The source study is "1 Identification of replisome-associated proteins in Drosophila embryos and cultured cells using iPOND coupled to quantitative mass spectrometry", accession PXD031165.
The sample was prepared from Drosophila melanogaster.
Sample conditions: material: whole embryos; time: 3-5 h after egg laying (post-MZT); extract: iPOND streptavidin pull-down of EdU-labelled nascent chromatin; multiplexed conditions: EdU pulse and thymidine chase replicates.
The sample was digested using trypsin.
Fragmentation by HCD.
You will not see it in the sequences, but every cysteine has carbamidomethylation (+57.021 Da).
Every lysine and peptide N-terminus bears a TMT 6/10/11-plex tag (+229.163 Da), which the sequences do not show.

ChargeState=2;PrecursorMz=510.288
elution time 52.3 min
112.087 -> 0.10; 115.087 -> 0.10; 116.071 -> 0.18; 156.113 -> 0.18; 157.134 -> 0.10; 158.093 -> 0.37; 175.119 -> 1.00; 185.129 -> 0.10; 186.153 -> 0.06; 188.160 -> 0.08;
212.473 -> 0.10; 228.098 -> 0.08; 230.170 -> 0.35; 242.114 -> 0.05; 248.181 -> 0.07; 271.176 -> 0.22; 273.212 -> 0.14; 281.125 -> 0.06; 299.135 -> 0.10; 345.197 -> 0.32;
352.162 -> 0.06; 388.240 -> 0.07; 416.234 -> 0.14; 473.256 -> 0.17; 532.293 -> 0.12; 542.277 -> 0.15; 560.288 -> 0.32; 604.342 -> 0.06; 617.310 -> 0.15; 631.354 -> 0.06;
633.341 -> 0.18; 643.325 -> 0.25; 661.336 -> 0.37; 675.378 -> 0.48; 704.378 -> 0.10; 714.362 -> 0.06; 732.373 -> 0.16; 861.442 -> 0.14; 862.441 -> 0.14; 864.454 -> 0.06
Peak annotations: 175.119 = y1 | 675.378 = y7 | 158.093 = y1-NH3 | 661.336 = b5 | 230.170 = intact tag | 560.288 = b4 | 345.197 = b1 | 643.325 = b5-H2O | 271.176 = y2-NH3 | 633.341 = a5 | 473.256 = b3 | 732.373 = b6 | 542.277 = b4-H2O | 416.234 = b2 | 532.293 = a4 | 112.087 = Imm-R-NH3 | 185.129 = AL internal | 157.134 = AL-CO internal | 704.378 = a6 | 388.240 = a2 | 714.362 = b6-H2O | 604.342 = y6
Putative peptide: DAGSTALR, probability 99%
PTMs: only the fixed ones
Theoretical neutral mass: 1018.5610 Da
Bonds covered: 7 of 7
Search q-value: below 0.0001
Protein: DNA repair protein XRCC1 (XRCC1, Q9UB07)
Residues: 214-221
Species: Drosophila melanogaster
Observed mass: 1018.561 Da